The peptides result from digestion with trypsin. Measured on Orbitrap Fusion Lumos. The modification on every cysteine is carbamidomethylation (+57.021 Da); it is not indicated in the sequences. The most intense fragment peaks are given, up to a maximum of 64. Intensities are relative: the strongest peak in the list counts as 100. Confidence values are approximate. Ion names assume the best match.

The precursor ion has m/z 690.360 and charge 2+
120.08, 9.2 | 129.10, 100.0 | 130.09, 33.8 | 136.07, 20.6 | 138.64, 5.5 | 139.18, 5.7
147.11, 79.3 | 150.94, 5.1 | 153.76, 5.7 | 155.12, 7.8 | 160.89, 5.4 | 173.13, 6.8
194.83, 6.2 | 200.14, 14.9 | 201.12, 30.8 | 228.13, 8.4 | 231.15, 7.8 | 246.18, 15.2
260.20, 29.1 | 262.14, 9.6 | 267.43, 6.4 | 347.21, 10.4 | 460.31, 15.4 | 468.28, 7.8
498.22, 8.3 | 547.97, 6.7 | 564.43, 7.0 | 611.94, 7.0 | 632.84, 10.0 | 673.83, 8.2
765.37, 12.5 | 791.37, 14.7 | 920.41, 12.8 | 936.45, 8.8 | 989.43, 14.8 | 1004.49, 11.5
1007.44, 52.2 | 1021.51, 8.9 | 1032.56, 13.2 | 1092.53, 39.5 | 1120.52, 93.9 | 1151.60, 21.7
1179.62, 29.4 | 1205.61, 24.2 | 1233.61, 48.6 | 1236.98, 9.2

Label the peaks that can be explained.
| m/z | ion |
|---|---|
| 129.10 | y1-H2O |
| 1120.52 | b9 |
| 147.11 | y1 |
| 1007.44 | b8 |
| 1233.61 | b10 |
| 1092.53 | a9 |
| 130.09 | y1-NH3 |
| 201.12 | a2 |
| 260.20 | y2 |
| 1205.61 | a10 |
| 1151.60 | y9 |
| 136.07 | immonium Y |
| 460.31 | y4 |
| 989.43 | b8-H2O |
| 791.37 | b6 |
| 920.41 | b7 |
| 632.84 | y10++ |

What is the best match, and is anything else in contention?
DIYQRDESLLK - 99%